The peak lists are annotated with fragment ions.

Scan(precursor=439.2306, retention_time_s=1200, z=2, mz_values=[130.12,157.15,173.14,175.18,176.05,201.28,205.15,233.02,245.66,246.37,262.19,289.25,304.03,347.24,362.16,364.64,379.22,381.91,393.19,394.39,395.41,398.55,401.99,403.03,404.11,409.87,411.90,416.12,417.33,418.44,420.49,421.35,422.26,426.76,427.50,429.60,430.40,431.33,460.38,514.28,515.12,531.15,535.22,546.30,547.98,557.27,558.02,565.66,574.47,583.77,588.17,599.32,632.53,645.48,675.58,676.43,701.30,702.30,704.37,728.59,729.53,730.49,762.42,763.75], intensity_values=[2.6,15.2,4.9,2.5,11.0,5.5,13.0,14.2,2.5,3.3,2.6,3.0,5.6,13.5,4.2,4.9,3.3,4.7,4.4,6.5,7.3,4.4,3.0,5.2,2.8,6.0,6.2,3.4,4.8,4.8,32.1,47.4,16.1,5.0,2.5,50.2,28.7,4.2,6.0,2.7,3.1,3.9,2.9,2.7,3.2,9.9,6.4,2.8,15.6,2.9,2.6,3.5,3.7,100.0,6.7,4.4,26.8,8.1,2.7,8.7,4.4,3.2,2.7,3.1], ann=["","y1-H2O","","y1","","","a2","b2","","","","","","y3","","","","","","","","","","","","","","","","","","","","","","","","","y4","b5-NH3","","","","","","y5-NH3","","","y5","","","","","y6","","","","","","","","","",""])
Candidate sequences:
#1 TMANLTAR (prob. 0.99)
Calculated mass: 876.4487 Da
Mass error: -2.4 ppm
Matched intensity: 32%
Order not fixed by the main ion series: T1-M2, T6-A7

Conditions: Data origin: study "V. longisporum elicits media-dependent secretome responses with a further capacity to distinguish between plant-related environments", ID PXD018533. The sample was sourced from Verticillium longisporum. Conditions of this sample: strain: Vl43; material: culture supernatant (exoproteome); medium: simulated xylem medium; time: 4 days in test medium after 4 days pre-culture. Enzyme: trypsin. Setup: LTQ Orbitrap Velos, CID. MS2 resolution: low (0.5 m/z tolerance).